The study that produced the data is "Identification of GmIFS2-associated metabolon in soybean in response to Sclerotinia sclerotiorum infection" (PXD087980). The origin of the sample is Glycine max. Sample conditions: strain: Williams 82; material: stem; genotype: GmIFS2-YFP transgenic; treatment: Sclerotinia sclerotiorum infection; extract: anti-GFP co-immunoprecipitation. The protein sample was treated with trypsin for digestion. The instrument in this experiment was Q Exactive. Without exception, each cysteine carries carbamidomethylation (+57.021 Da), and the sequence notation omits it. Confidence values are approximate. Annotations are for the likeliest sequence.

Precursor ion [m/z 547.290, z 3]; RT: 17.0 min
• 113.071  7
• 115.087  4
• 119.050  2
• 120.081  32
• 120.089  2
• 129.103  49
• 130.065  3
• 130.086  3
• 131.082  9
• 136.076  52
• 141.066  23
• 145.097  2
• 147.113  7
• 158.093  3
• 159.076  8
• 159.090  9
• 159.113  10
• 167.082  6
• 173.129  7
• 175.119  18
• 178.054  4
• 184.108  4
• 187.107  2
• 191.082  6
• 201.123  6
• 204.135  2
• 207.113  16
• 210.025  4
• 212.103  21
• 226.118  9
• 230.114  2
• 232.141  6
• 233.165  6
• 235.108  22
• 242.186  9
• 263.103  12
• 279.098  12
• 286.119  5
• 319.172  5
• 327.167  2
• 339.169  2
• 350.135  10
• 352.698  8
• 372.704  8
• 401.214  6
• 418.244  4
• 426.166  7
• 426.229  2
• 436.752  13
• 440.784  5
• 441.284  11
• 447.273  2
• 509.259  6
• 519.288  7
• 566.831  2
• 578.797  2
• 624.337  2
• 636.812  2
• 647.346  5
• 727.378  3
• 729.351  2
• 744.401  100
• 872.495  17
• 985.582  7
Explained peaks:
175.119 → y1
319.172 → y3
418.244 → y4
519.288 → y5
647.346 → y6
744.401 → y7
372.704 → y7^2+
872.495 → y8
436.752 → y8^2+
985.582 → y9
566.831 → y10^2+
624.337 → y11^2+
159.076 → b2
230.114 → b3
158.093 → y1-17
401.214 → y4-17
727.378 → y7-17
141.066 → b2-18
212.103 → b3-18
131.082 → a2
173.129 → int(TV-28)
201.123 → int(TV)
207.113 → int(AY-28)
226.118 → int(PQ)
235.108 → int(AY)
242.186 → int(LK)
263.103 → int(DF)
279.098 → int(YD)
327.167 → int(PQT)
350.135 → int(AYD)
426.166 → int(YDF)
120.081 → immonium F
136.076 → immonium Y
Peptide: GTAYDFLKPQTVGSR - 99%
Mods: none; Formula: C73H114N20O23; Theoretical neutral mass: 1638.8366 Da; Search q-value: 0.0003; Measured neutral mass: 1638.848 Da; Residues the ladder does not order: G1-T2, G13-S14